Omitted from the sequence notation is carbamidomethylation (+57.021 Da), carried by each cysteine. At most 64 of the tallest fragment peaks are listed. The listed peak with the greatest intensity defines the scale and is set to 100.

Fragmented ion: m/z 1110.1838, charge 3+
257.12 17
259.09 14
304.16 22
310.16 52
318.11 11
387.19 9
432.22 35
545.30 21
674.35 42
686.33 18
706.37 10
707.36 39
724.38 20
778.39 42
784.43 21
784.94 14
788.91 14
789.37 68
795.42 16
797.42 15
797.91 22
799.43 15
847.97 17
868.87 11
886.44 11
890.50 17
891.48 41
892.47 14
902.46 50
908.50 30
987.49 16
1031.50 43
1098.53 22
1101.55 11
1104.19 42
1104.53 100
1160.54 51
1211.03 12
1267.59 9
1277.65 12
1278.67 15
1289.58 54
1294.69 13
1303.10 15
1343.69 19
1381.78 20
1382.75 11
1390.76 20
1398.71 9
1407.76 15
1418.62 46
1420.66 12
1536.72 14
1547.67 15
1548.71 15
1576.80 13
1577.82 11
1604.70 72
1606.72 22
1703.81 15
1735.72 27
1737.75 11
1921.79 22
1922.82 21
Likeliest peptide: QQLK(bio)AIKEELGEMGEEEEELDELQER (confidence 0.90)
Modifications: biotinylation on K4; Calculated monoisotopic mass: 3327.5487 Da; Precursor error: -5.7 ppm; Explained intensity: 73%; Cleavages seen: 19 of 25; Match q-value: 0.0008; Observed mass: 3327.530 Da
Annotation:
* 257.12 = b2
* 259.09 = int(EE)
* 304.16 = y2
* 318.11 = int(GEM)
* 387.19 = int(KEE)
* 432.22 = y3
* 545.30 = y4
* 674.35 = y5
* 706.37 = b4-H2O
* 707.36 = b4-NH3
* 724.38 = b4
* 778.39 = b5-NH3
* 788.91 = b12-NH3(2+)
* 789.37 = y6
* 795.42 = b5
* 797.42 = b12(2+)
* 890.50 = b6-H2O
* 891.48 = b6-NH3
* 902.46 = y7
* 908.50 = b6
* 1031.50 = y8
* 1104.19 = precursor-H2O(3+)
* 1104.53 = precursor-NH3(3+)
* 1160.54 = y9
* 1211.03 = y20(2+)
* 1267.59 = y21(2+)
* 1277.65 = b9-NH3
* 1289.58 = y10
* 1294.69 = b9
* 1303.10 = y22(2+)
* 1390.76 = b10-NH3
* 1407.76 = b10
* 1418.62 = y11
* 1536.72 = y24(2+)
* 1547.67 = y12
* 1576.80 = b12-NH3
* 1604.70 = y13
* 1735.72 = y14
* 1921.79 = y16

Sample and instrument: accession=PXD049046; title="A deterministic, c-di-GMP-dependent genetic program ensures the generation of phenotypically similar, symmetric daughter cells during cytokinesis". organism=Myxococcus xanthus. Digestion protease: trypsin. The mass spectrometer used was Orbitrap Exploris 480, with HCD as the fragmentation method.